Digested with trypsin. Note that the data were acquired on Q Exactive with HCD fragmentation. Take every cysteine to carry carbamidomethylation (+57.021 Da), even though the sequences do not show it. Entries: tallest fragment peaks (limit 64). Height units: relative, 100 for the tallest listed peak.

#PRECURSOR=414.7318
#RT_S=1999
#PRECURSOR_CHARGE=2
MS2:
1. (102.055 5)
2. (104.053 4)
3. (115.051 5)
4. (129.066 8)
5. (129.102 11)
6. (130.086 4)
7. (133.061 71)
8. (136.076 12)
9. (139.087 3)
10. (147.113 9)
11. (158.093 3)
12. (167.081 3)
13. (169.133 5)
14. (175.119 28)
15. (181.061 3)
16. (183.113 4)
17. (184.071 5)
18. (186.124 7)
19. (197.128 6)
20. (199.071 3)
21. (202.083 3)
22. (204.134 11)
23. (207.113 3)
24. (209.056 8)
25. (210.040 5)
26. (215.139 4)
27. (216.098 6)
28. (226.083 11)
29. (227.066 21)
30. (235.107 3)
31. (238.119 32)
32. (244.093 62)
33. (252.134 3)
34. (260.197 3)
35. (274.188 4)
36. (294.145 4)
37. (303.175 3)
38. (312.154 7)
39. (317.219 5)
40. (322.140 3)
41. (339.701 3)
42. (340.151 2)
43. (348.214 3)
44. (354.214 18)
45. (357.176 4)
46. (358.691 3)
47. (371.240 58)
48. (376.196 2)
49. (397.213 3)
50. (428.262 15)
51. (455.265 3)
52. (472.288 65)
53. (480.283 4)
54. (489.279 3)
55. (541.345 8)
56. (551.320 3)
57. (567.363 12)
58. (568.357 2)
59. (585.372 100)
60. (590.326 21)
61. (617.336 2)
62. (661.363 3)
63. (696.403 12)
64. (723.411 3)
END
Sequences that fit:
1. DQLTPVR (prob. 99%)
Mods: none | Formula: C35H61N11O12 | Calculated mass: 827.4501 Da | Precursor error: -1.3 ppm | Share of listed intensity explained: 57% | Backbone bonds with an ion: 5 of 6 | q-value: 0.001 | Measured neutral mass: 827.449 Da | Order taken from the database: D1-Q2
Interpreted peaks: {"y1-17": 158.093, "internal-PV-28": 169.133, "y1": 175.119, "internal-PV": 197.128, "internal-LT": 215.139, "a2": 216.098, "b2-18": 226.083, "b2-17": 227.066, "b2": 244.093, "y2": 274.188, "b3-17": 340.151, "y6-18(2+)": 348.214, "y3-17": 354.214, "b3": 357.176, "y3": 371.240, "y4-17": 455.265, "y4": 472.288, "y5-18": 567.363, "y5": 585.372, "y6-17": 696.403}